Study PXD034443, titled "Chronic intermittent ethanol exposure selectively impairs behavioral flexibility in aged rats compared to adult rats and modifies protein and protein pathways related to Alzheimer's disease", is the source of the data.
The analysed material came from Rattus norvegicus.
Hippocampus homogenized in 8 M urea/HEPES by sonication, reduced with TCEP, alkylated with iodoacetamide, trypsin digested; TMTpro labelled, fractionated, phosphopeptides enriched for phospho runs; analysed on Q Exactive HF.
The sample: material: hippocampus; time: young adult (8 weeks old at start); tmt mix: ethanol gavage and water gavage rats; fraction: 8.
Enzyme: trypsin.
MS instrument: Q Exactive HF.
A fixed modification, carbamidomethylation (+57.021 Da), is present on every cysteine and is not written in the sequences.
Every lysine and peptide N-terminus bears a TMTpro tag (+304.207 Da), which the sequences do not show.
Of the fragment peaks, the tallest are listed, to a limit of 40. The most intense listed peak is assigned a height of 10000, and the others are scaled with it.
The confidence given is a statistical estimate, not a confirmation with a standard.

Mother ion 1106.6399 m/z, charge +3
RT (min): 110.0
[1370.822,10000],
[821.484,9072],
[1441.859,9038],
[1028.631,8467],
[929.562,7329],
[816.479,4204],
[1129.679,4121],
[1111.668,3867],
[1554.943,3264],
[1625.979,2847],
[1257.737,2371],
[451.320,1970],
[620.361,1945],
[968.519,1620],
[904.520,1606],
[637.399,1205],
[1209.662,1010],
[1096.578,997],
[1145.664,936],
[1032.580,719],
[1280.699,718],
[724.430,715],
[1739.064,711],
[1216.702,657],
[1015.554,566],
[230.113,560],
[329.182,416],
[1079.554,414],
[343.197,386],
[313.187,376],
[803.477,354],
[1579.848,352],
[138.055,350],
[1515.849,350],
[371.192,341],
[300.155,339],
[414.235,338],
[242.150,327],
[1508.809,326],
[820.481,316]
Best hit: DLSPVIVTQLALAIADLALQM(ox)PSWK
Estimated probability: 99%
Could also be: n/a
Modified residues: oxidation on M21; Monoisotopic mass: 3316.8966 Da; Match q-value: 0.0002; Source protein: Transportin 3 (Tnpo3, D4AAM0); Residues: 99-123; Neutral mass: 3316.898 Da; Residues the ladder does not order: D1-S3, P4-V5, D16-L17
Fragment matches:
- int. TQ, 230.113
- int. QL, 242.150
- int. IAD, 300.155
- int. QLA, 313.187
- int. VTQ, 329.182
- int. TQL, 343.197
- int. AIAD, 371.192
- int. TQLA, 414.235
- y1, 451.320
- b3, 620.361
- y2, 637.399
- y3, 724.430
- y4-H2O, 803.477
- b5, 816.479
- y4, 821.484
- y5-CH4SO, 904.520
- b6, 929.562
- y5, 968.519
- b7, 1028.631
- y6-CH4SO, 1032.580
- y6-NH3, 1079.554
- y6, 1096.578
- b8-H2O, 1111.668
- b8, 1129.679
- y7-CH4SO, 1145.664
- y7, 1209.662
- y8-CH4SO, 1216.702
- b9, 1257.737
- y8, 1280.699
- b10, 1370.822
- b11, 1441.859
- y10, 1508.809
- y11-CH4SO, 1515.849
- b12, 1554.943
- y11, 1579.848
- b13, 1625.979
- b14, 1739.064